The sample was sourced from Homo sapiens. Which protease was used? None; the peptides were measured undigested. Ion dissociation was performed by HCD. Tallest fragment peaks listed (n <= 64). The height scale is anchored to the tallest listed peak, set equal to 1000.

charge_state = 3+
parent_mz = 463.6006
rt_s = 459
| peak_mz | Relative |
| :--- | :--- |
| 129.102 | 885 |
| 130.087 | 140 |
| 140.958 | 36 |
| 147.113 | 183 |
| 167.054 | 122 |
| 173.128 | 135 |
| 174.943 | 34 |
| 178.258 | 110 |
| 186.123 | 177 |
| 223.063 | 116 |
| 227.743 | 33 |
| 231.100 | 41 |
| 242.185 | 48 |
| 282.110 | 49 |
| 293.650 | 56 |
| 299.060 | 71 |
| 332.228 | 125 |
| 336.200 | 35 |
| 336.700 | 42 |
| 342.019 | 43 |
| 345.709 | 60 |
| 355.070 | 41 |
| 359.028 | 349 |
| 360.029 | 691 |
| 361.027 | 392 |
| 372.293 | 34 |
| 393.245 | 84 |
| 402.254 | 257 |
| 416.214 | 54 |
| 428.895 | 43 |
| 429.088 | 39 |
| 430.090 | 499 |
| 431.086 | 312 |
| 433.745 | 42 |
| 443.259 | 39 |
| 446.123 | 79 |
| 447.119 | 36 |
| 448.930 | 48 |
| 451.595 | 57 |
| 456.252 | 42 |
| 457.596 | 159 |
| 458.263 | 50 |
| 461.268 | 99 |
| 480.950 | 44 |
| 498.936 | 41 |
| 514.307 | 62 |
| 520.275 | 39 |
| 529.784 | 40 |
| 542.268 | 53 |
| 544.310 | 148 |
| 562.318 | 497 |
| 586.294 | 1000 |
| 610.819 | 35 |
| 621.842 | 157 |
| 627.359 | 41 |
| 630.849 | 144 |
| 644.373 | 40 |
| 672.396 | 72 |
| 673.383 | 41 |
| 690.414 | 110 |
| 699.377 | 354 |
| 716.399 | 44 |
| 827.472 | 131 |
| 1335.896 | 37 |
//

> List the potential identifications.
TVRNDLKTEGKK
P(correct): 0.99

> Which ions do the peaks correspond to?
y1-H2O+: 129.102
y1-NH3+: 130.087
y1+: 147.113
a2+: 173.128
int GK: 186.123
int LK: 242.185
b5++: 293.650
y3+: 332.228
y6-H2O++: 336.700
y6++: 345.709
y7-H2O++: 393.245
y7++: 402.254
int KTEG: 416.214
y4-H2O+: 443.259
b8-NH3++: 456.252
parent-H2O+++: 457.596
int DLKT: 458.263
y4+: 461.268
b9-H2O++: 520.275
y5-H2O+: 544.310
y5+: 562.318
b5+: 586.294
b11++: 621.842
y11++: 644.373
y6-H2O+: 672.396
y6-NH3+: 673.383
y6+: 690.414
b6+: 699.377
b7+: 827.472

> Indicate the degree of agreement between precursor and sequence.
That is an error of +1.2 ppm, since the calculated m/z is 463.6001.

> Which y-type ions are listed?
y1, y3, y4, y5, y6, y7 and y11.